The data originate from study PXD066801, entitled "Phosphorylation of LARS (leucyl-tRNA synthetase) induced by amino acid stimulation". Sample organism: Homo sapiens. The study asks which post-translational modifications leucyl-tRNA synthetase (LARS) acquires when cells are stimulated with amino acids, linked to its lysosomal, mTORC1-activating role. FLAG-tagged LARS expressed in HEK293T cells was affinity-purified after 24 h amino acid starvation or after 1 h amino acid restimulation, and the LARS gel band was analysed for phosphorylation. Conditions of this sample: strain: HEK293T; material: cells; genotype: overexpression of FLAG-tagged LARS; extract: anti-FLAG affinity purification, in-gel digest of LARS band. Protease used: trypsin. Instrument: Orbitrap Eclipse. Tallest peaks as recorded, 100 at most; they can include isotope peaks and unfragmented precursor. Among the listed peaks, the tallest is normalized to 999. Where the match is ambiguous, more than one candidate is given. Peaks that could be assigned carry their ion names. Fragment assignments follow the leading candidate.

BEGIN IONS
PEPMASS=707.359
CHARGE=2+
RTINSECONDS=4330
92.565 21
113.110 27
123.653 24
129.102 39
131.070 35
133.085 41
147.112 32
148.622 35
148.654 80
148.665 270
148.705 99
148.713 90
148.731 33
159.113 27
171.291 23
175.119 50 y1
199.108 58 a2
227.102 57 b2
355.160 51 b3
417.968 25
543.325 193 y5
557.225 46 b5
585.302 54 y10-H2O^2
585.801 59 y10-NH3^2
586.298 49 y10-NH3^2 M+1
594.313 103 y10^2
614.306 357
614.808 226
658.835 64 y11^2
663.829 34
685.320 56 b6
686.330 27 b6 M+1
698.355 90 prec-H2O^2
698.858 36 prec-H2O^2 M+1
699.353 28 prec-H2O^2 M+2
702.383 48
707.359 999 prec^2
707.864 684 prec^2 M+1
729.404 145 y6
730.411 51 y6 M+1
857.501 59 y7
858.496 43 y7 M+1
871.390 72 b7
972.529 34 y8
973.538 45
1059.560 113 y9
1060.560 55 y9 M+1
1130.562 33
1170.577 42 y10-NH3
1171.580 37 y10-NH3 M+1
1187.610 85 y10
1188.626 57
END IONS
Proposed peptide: PEQSDKWPTAVR (prob. 99%)
Molecular formula: C62H96N18O20; Intensity explained: 67%; Bonds covered: 8 of 11; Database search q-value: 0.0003; From protein: Leucine--tRNA ligase, cytoplasmic (LARS1, Q9P2J5); Precursor neutral mass: 1412.703 Da; Termini: one end was not made by the enzyme; Residues whose order the peaks leave open: P8-V11